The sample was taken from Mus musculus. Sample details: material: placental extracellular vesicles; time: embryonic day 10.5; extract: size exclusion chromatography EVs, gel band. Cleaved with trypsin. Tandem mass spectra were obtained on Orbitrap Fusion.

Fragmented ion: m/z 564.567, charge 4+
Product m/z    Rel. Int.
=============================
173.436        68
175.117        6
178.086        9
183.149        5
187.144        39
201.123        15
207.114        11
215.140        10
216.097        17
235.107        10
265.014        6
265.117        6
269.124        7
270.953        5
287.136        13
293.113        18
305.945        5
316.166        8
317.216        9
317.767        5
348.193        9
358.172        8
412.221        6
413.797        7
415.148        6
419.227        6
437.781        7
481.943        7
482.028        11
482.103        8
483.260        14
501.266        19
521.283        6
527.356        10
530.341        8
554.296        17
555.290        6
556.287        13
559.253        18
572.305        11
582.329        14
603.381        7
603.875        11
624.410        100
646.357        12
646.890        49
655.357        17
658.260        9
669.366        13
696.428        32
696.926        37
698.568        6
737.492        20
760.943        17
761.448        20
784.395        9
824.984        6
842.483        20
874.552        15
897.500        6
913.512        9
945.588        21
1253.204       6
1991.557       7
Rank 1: TISQAAYEVSFLAHIPPLGLK
Confidence: 99%
Also possible: none
Share of listed intensity explained: 65% | Backbone bonds with an ion: 13 of 20 | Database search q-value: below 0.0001 | Protein match: Alpha-mannosidase 2 (Man2a1, P27046) | Organism: Mus musculus | Precursor neutral mass: 2254.239 Da | Order taken from the database: T1-I2, S3-A5, F11-L12, P17-L18, G19-K21
Identified fragments: 317.216 [y3]; 527.356 [y5]; 624.410 [y6]; 737.492 [y7]; 874.552 [y8]; 437.781 [y8++]; 945.588 [y9]; 603.381 [y11++]; 646.890 [y12++]; 696.428 [y13++]; 760.943 [y14++]; 842.483 [y15++]; 215.140 [b2]; 501.266 [b5]; 572.305 [b6]; 412.221 [b4-H2O]; 483.260 [b5-H2O]; 554.296 [b6-H2O]; 187.144 [a2]; 201.123 [internal IS]; 207.114 [internal AY-CO]; 216.097 [internal SQ]; 235.107 [internal AY]; 265.117 [internal YE-CO]; 269.124 [internal SQA-H2O]; 287.136 [internal SQA]; 293.113 [internal YE]; 348.193 [internal SFL]; 358.172 [internal SQAA]; 419.227 [internal SFLA]; 555.290 [b6-H2O isotope]; 696.926 [y13++ isotope]; 761.448 [y14++ isotope]